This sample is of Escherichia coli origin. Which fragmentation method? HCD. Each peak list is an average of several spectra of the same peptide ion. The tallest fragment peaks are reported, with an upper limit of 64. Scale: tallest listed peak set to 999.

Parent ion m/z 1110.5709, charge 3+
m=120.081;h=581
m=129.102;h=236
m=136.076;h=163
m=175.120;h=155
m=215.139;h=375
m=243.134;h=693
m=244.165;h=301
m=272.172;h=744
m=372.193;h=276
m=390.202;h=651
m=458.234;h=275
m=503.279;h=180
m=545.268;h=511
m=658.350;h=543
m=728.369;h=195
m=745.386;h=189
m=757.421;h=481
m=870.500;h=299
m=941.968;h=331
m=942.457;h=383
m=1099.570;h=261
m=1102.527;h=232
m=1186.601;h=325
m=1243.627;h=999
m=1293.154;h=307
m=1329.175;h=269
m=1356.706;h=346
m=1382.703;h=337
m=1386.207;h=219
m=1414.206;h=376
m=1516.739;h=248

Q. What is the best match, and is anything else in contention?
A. ELFLGNAGTAM[Oxidation]RPLAAALC[Carbamidomethyl]LGSNDIVLSGEPR - 99%

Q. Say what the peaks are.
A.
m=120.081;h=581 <Imm-F>
m=129.102;h=236 <n/a>
m=136.076;h=163 <n/a>
m=175.120;h=155 <y(1)>
m=215.139;h=375 <a(2)>
m=243.134;h=693 <b(2)>
m=244.165;h=301 <n/a>
m=272.172;h=744 <y(2)>
m=372.193;h=276 <b(3)-H2O>
m=390.202;h=651 <b(3)>
m=458.234;h=275 <y(4)>
m=503.279;h=180 <b(4)>
m=545.268;h=511 <y(5)>
m=658.350;h=543 <y(6)>
m=728.369;h=195 <n/a>
m=745.386;h=189 <b(7)>
m=757.421;h=481 <y(7)>
m=870.500;h=299 <y(8)>
m=941.968;h=331 <n/a>
m=942.457;h=383 <n/a>
m=1099.570;h=261 <y(10)>
m=1102.527;h=232 <n/a>
m=1186.601;h=325 <y(11)>
m=1243.627;h=999 <y(12)>
m=1293.154;h=307 <y(25)++>
m=1329.175;h=269 <n/a>
m=1356.706;h=346 <y(13)>
m=1382.703;h=337 <n/a>
m=1386.207;h=219 <n/a>
m=1414.206;h=376 <y(28)++>
m=1516.739;h=248 <y(14)>